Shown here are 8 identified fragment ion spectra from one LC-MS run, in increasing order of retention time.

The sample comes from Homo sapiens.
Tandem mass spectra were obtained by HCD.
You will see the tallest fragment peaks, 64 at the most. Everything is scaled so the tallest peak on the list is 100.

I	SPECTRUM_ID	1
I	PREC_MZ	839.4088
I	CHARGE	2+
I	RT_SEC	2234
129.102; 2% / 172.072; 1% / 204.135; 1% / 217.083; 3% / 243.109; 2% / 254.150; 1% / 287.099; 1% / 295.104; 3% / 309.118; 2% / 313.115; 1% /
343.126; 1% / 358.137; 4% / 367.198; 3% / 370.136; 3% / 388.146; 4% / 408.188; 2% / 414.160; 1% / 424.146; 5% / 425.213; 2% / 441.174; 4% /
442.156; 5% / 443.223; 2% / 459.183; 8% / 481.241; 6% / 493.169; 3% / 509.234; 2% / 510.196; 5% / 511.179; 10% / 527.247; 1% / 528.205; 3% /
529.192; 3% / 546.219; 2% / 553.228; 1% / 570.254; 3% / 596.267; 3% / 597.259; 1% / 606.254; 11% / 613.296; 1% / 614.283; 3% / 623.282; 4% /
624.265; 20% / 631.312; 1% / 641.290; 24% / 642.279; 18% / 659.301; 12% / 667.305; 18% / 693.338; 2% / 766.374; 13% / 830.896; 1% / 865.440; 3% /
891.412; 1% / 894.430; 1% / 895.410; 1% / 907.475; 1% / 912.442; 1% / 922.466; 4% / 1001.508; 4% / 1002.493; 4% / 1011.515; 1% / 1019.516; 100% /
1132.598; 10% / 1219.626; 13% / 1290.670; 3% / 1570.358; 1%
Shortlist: {"TDGNASLPGVVGENYGK": "99%"}
Modified residues: none
Calculated mass: 1676.8006 Da
Protein: Chondroitin sulfate N-acetylgalactosaminyltransferase 2 (CSGALNACT2, Q8N6G5)
Taxon: Homo sapiens
Assignments: 1019.516 y10, 641.290 b7-H2O, 642.279 b7-NH3, 667.305 y6, 766.374 y7, 1219.626 y12, 659.301 b7, 1132.598 y11, 459.183 b5, 481.241 y4, 442.156 b5-NH3, 441.174 b5-H2O, 1002.493 y10-NH3, 358.137 internal DGNA, 388.146 b4, 1001.508 y10-H2O, 922.466 y9, 529.192 b6-NH3, 528.205 b6-H2O, 367.198 y3, 1290.670 y13, 865.440 y8, 370.136 b4-H2O, 217.083 b2, 546.219 b6, 129.102 y1-H2O, 243.109 internal GNA, 172.072 internal GN, 204.135 y2, 894.430 b10-H2O, 895.410 b10-NH3, 912.442 b10, 287.099 internal DGN, 254.150 internal PGV, 830.896 precursor-NH3^2, 1011.515 b11

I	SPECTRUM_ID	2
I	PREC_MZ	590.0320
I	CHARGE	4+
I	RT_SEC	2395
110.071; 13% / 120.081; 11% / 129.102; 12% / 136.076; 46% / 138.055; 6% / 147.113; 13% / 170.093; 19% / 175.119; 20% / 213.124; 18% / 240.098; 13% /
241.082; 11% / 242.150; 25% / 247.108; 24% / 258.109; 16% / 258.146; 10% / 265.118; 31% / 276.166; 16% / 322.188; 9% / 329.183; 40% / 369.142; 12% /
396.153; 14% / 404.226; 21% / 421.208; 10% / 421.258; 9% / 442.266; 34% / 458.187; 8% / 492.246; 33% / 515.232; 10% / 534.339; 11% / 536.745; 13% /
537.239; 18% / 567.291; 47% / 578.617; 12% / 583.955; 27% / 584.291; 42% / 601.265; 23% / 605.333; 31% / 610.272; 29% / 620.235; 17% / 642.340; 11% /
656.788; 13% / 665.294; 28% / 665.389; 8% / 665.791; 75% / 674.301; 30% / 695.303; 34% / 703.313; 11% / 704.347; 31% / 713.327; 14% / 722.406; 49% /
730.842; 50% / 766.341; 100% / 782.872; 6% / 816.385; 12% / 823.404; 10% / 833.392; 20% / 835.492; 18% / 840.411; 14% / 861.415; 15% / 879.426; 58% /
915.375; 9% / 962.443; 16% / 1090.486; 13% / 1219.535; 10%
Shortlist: {"KEYYQ(+0.98)ALLQEQEEHYQTR": "98%"}
Modified residues: deamidation on Q5
Calculated mass: 2356.0972 Da
Protein: Chondroitin sulfate N-acetylgalactosaminyltransferase 2 (CSGALNACT2, Q8N6G5)
Taxon: Homo sapiens
Assignments: 766.341 b6-H2O, 665.791 y10-NH3^2, 879.426 b7-H2O, 730.842 y11^2, 567.291 y4, 136.076 immonium Y, 695.303 b5-H2O, 704.347 y5, 674.301 y10^2, 610.272 y9^2, 665.294 y10-H2O^2, 242.150 internal LQ, 601.265 y9-H2O^2, 404.226 y3, 175.119 y1, 833.392 y6, 537.239 y8-NH3^2, 276.166 y2, 258.109 internal QE, 962.443 y7, 396.153 internal EEH, 110.071 immonium H, 536.745 y8-H2O^2, 1090.486 y8, 240.098 internal QE-H2O, 421.208 b3, 258.146 b2, 1219.535 y9

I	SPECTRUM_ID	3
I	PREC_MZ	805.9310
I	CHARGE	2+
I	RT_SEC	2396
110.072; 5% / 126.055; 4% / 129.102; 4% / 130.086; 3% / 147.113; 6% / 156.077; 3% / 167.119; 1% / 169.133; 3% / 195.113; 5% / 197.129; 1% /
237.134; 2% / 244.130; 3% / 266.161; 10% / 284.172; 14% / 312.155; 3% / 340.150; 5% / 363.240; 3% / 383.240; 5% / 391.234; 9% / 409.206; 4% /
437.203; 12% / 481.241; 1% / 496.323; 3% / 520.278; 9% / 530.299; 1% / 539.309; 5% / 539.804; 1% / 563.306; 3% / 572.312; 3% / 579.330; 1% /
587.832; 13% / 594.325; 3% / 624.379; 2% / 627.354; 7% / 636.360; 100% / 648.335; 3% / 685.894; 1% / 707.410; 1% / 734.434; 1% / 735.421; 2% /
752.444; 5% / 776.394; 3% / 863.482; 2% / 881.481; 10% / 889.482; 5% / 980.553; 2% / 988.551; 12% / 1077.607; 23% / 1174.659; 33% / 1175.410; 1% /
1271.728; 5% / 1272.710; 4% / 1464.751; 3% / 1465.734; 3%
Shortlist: {"(-17.03)-QEVPPPVEQQLVHK": "99%"}
Modified residues: cyclisation to pyroglutamate on the N-terminus
Calculated mass: 1609.8464 Da
Protein: Chondroitin sulfate N-acetylgalactosaminyltransferase 2 (CSGALNACT2, Q8N6G5)
Taxon: Homo sapiens
Assignments: 636.360 y11^2, 1174.659 y10, 1077.607 y9, 284.172 y2, 587.832 y10^2, 437.203 b4, 881.481 y7, 266.161 y2-H2O, 391.234 internal VPPP, 520.278 internal PPPVE, 627.354 y11-H2O^2, 147.113 y1, 383.240 y3, 195.113 internal PP, 340.150 b3, 539.309 y9^2, 752.444 y6, 110.072 immonium H, 409.206 a4, 129.102 y1-H2O, 1464.751 b13, 496.323 y4, 312.155 a3, 169.133 internal VP-CO, 648.335 internal PPPVEQ, 130.086 y1-NH3, 624.379 y5, 237.134 internal VH, 863.482 y7-H2O, 735.421 y6-NH3, 980.553 y8, 197.129 internal VP, 530.299 y9-H2O^2, 685.894 y12^2, 167.119 internal PP-CO

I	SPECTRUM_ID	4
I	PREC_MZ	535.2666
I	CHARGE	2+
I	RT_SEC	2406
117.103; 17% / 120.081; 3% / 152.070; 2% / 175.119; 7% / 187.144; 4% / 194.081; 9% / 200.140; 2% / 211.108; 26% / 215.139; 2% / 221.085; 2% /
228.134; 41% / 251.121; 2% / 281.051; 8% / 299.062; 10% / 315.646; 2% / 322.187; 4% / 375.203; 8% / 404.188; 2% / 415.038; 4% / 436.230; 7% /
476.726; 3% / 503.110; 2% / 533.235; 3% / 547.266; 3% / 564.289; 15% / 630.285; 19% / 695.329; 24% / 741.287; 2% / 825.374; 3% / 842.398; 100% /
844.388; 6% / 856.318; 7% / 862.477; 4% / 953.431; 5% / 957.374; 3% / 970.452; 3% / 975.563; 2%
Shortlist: {"VQFMQNFR": "99%"}
Modified residues: none
Calculated mass: 1068.5175 Da
Protein: Chondroitin sulfate N-acetylgalactosaminyltransferase 2 (CSGALNACT2, Q8N6G5)
Taxon: Homo sapiens
Assignments: 842.398 y6, 228.134 b2, 211.108 b2-NH3, 695.329 y5, 564.289 y4, 375.203 b3, 175.119 y1, 436.230 y3, 953.431 y7-NH3, 322.187 y2, 120.081 immonium F, 825.374 y6-NH3, 547.266 y4-NH3, 970.452 y7, 200.140 a2
Apparently also in the isolation window: GPTLGHVSLLPENDR, 3+, precursor 535.62. Ions: 404.188 y3, 533.235 y4, 630.285 y5, 862.477 b9, 975.563 b10

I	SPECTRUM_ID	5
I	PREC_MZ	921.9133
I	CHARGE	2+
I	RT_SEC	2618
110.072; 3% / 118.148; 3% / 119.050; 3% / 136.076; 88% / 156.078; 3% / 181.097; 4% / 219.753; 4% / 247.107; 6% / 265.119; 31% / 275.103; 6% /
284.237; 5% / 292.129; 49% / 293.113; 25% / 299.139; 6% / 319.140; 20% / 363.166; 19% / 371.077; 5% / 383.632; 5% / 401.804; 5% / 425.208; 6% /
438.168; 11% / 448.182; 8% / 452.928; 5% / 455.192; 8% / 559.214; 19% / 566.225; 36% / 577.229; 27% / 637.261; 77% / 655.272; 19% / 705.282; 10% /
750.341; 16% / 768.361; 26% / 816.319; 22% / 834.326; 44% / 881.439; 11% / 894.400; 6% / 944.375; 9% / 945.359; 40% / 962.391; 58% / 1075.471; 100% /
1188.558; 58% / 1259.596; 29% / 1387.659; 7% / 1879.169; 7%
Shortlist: {"EYYQALLQEQEEHY": "99%"}
Modified residues: none
Calculated mass: 1841.8108 Da
Protein: Chondroitin sulfate N-acetylgalactosaminyltransferase 2 (CSGALNACT2, Q8N6G5)
Taxon: Homo sapiens
Assignments: 1075.471 y8, 136.076 immonium Y, 637.261 b5-H2O, 1188.558 y9, 962.391 y7, 292.129 internal YQ, 834.326 y6, 945.359 y7-NH3, 566.225 b4-H2O, 265.119 a2, 1259.596 y10, 577.229 y4, 768.361 b6, 293.113 b2, 816.319 y6-H2O, 319.140 y2, 559.214 y4-H2O, 363.166 internal YQA, 655.272 b5, 750.341 b6-H2O, 438.168 b3-H2O, 881.439 b7, 705.282 y5, 944.375 y7-H2O, 448.182 y3, 455.192 internal YYQ, 1387.659 y11, 275.103 b2-H2O, 110.072 immonium H

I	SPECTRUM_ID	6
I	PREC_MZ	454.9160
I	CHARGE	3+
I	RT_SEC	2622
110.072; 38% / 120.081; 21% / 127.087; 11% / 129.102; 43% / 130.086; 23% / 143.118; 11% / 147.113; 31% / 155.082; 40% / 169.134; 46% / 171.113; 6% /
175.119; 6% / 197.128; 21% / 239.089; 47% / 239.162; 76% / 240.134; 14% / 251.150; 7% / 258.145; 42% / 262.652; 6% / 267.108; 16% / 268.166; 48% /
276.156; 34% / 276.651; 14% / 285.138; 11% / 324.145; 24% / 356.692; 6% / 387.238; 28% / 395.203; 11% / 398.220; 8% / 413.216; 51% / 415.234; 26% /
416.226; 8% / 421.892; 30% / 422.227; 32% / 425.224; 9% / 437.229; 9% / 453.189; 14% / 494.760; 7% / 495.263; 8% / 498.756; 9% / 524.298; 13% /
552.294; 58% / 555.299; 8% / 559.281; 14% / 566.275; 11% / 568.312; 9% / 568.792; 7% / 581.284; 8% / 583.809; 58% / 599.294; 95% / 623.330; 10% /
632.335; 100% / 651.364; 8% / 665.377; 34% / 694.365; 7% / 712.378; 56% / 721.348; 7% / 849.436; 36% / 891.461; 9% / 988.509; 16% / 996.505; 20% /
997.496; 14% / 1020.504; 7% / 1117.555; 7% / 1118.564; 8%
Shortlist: {"VPGLFHLWHEK": "99%"}
Modified residues: none
Calculated mass: 1361.7244 Da
Protein: Chondroitin sulfate N-acetylgalactosaminyltransferase 2 (CSGALNACT2, Q8N6G5)
Taxon: Homo sapiens
Assignments: 632.335 y10^2, 599.294 y4, 583.809 y9^2, 552.294 internal PGLFH, 712.378 y5, 413.216 y3, 268.166 internal PGL, 169.134 a2, 129.102 y1-H2O, 258.145 y2-H2O, 155.082 internal PG, 110.072 immonium H, 849.436 y6, 276.156 y2, 665.377 internal PGLFHL, 422.227 y10^3 M+1, 147.113 y1, 421.892 y10^3, 415.234 internal PGLF, 324.145 internal WH, 130.086 y1-NH3, 197.128 b2, 120.081 immonium F, 996.505 y7, 267.108 internal HE, 453.189 internal WHE, 395.203 y3-H2O, 127.087 internal PG-CO, 143.118 internal GL-CO, 566.275 internal LWHE, 623.330 y10-H2O^2, 498.756 y7^2, 425.224 y6^2, 437.229 internal HLW, 555.299 y8^2, 398.220 internal LFH, 651.364 b6, 581.284 y4-H2O, 251.150 internal HL, 694.365 y5-H2O, 171.113 internal GL, 356.692 y5^2

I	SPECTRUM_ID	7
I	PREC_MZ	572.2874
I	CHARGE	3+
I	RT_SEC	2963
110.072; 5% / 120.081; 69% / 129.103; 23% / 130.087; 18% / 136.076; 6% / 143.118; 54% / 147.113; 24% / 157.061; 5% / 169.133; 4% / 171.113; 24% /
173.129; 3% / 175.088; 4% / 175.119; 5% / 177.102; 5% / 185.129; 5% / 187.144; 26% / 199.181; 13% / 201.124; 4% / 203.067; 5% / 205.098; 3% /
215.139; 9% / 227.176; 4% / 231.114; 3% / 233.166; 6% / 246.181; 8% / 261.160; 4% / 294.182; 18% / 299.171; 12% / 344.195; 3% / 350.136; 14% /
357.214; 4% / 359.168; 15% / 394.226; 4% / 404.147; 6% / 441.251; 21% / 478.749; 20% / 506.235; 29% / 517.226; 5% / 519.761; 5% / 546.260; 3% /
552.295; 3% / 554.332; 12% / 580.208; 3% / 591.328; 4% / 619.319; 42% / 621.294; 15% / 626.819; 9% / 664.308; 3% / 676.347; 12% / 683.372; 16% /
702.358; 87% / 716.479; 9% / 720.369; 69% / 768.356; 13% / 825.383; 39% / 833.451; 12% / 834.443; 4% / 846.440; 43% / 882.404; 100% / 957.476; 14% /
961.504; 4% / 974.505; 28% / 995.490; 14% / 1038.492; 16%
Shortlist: {"RSDFLTIGGFDMEVK": "99%"}
Modified residues: none
Calculated mass: 1713.8396 Da
Protein: Chondroitin sulfate N-acetylgalactosaminyltransferase 2 (CSGALNACT2, Q8N6G5)
Taxon: Homo sapiens
Assignments: 882.404 y8, 702.358 b6-H2O, 720.369 b6, 120.081 immonium F, 143.118 internal IG-CO, 619.319 b5, 825.383 y7, 506.235 b4, 187.144 internal LT-CO, 171.113 internal IG, 147.113 y1, 129.103 y1-H2O, 130.087 y1-NH3, 621.294 y5, 359.168 b3, 995.490 y9, 350.136 internal SDF, 768.356 y6, 833.451 b7, 215.139 internal LT, 246.181 y2, 233.166 internal FL-CO, 203.067 internal SD, 177.102 internal GF-CO, 591.328 a5, 261.160 internal FL, 357.214 y3-H2O, 205.098 internal GF

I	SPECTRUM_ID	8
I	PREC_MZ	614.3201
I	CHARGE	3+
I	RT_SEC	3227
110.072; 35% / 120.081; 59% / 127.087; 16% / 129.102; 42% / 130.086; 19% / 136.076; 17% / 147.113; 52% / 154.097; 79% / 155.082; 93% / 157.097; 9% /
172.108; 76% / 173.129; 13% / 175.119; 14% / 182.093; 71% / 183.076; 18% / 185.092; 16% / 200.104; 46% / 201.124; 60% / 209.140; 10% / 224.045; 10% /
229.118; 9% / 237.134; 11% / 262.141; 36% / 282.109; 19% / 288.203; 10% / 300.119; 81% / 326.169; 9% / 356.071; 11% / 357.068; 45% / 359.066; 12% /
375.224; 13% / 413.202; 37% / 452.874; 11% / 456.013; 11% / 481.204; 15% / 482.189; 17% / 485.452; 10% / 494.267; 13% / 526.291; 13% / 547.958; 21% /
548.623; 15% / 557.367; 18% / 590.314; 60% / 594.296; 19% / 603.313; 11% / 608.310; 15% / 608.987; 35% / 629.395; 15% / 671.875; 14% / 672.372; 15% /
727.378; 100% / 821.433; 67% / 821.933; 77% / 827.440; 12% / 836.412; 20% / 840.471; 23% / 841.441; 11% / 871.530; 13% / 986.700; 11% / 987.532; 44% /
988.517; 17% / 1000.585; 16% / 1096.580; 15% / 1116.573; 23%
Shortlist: {"QAPSDLLEFLHSQIDK": "99%"}
Modified residues: none
Calculated mass: 1839.9367 Da
Protein: Chondroitin sulfate N-acetylgalactosaminyltransferase 2 (CSGALNACT2, Q8N6G5)
Taxon: Homo sapiens
Assignments: 727.378 y6, 300.119 internal PSD, 821.933 y14^2 M+1, 172.108 a2, 182.093 b2-H2O, 821.433 y14^2, 201.124 internal DL-CO, 590.314 y5, 120.081 immonium F, 147.113 y1, 200.104 b2, 987.532 y8, 129.102 y1-H2O, 413.202 internal PSDL, 262.141 y2, 110.072 immonium H, 1116.573 y9, 840.471 y7, 547.958 y14^3, 836.412 b8-H2O, 282.109 internal PSD-H2O, 594.296 b6-H2O, 130.086 y1-NH3, 183.076 b2-NH3, 482.189 b5-NH3, 185.092 internal PS, 608.310 precursor-H2O^3, 672.372 y11^2 M+1, 1096.580 b10-H2O, 481.204 b5-H2O, 671.875 y11^2, 375.224 y3, 494.267 y8^2, 526.291 internal PSDLL, 229.118 internal DL, 157.097 internal PS-CO